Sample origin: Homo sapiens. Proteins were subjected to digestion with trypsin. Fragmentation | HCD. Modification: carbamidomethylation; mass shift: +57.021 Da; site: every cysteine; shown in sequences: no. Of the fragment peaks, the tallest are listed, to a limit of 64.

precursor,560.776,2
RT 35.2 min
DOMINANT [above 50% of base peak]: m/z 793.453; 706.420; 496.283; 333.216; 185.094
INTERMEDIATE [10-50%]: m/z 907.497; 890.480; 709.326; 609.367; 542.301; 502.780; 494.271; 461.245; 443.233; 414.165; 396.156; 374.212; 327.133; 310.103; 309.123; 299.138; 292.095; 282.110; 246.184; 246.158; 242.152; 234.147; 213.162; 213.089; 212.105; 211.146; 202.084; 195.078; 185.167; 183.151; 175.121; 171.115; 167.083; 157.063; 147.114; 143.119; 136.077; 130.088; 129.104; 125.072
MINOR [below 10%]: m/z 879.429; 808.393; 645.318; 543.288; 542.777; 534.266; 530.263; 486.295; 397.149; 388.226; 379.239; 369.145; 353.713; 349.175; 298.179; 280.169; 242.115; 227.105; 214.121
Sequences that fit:
* DPNSPLYSVK picked at isotope +1 [very likely, 90%]
Modifications: none
Calculated mass: 1118.5608 Da
Share of listed intensity explained: 67%
Measured neutral mass: 1119.537 Da (M+1 peak)
Stretches of unproven order: none
Matched peaks: 147.114 [y1], 246.184 [y2], 333.216 [y3], 496.283 [y4], 609.367 [y5], 706.420 [y6], 353.713 [y6++], 793.453 [y7], 907.497 [y8], 502.780 [y9++], 213.089 [b2], 327.133 [b3], 414.165 [b4], 129.104 [y1-H2O], 130.088 [y1-NH3], 388.226 [y7-H2O++], 494.271 [y9-NH3++], 195.078 [b2-H2O], 309.123 [b3-H2O], 310.103 [b3-NH3], 396.156 [b4-H2O], 185.094 [a2], 299.138 [a3], 183.151 [int. PL-CO], 202.084 [int. NS], 211.146 [int. PL], 212.105 [int. PN], 280.169 [int. SPL-H2O], 298.179 [int. SPL], 374.212 [int. PLY], 461.245 [int. SPLY], 136.077 [imm. Y]